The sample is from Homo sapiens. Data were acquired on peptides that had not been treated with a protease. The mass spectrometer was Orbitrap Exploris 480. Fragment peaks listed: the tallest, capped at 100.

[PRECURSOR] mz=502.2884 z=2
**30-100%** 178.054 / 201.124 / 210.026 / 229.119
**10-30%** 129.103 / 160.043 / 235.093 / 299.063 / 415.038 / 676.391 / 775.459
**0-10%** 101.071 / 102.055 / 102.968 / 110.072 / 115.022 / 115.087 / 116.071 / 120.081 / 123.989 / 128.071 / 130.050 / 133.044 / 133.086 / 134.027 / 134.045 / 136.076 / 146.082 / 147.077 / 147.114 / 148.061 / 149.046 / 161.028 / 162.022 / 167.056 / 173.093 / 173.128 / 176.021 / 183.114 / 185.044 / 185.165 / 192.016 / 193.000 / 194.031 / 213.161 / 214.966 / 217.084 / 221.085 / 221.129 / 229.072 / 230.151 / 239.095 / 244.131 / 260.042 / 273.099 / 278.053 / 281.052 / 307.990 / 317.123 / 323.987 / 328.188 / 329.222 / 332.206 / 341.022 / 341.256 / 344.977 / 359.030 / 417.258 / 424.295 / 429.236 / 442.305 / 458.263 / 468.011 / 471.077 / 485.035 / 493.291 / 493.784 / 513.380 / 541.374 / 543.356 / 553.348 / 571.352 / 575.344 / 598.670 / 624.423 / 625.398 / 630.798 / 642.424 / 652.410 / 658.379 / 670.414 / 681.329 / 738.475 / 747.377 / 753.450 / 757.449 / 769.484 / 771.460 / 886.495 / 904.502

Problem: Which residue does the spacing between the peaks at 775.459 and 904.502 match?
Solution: The separation is 129.043, consistent with glutamate (E) at residue mass 129.043.

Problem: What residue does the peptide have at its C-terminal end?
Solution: D = aspartate.

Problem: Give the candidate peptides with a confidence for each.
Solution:
  VEVTKLVTD (confidence 99%)

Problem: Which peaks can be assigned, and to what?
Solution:
a2: 201.124
b2: 229.119
y7: 775.459
y6: 676.391
y2: 235.093
internal VTKL: 442.305
y8: 904.502
imm E: 102.055
b6: 670.414
y1: 134.045
y5: 575.344
a6: 642.424
b7: 769.484
b4: 429.236
b6-H2O: 652.410
y8-H2O: 886.495
internal VTK: 329.222
y7-H2O: 757.449
b3: 328.188
y2-H2O: 217.084
y6-H2O: 658.379
internal EVTK: 458.263
internal KLV: 341.256

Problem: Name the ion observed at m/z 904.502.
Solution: m/z 904.502 is y8: the last 8 residues (EVTKLVTD), charge 1+.

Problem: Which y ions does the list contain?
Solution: y1, y2, y5, y6, y7 and y8.

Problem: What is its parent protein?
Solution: Albumin (ALB, P02769, Bos taurus), residues 252 to 260.